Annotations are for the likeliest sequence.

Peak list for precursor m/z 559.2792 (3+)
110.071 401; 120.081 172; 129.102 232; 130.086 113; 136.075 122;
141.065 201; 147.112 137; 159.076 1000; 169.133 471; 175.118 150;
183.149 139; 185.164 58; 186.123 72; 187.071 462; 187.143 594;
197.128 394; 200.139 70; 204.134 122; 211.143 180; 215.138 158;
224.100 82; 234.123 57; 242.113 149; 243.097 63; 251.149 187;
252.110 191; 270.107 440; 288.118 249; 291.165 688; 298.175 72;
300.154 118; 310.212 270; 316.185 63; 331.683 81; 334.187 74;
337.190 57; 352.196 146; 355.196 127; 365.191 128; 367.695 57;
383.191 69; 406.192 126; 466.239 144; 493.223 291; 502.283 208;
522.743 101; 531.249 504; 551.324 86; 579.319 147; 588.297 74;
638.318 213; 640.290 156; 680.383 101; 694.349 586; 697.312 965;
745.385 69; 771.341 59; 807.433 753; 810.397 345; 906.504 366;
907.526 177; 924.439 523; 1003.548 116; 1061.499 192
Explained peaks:
110.07,Imm-H
120.08,Imm-F
129.10,y1-H2O
130.09,y1-NH3
147.11,y1
159.08,a2
186.12,y2-H2O
187.07,b2
187.14,TI-CO internal
197.13,TI-H2O internal
204.13,y2
215.14,TI internal
251.15,LH internal
252.11,HN internal
270.11,b3-H2O
288.12,b3
291.17,y3
298.18,TIT-H2O internal
316.19,TIT internal
334.19,TLH-H2O internal
352.20,TLH internal
365.19,LHN internal
367.70,b7-H2O 2+
383.19,b4-H2O
406.19,y4
466.24,TLHN internal
493.22,y5
522.74,y10-NH3 2+
531.25,y10 2+
638.32,y12 2+
640.29,y6
697.31,y7
745.39,y14 2+
810.40,y8
924.44,y9
1061.50,y10
What it could be:
- DATITLHNIGFSDSGK, 0.99
Molecular formula: C72H114N20O26 | Error: -3.3 ppm | Bond coverage: 13 of 15 | Protein match: Nectin-3 (NECTIN3, Q9NQS3) | Organism: Homo sapiens | Observed mass: 1674.816 Da | Residues the ladder does not order: D1-A2, T5-L6

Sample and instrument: The sample is from Homo sapiens. Fragmentation was carried out by HCD.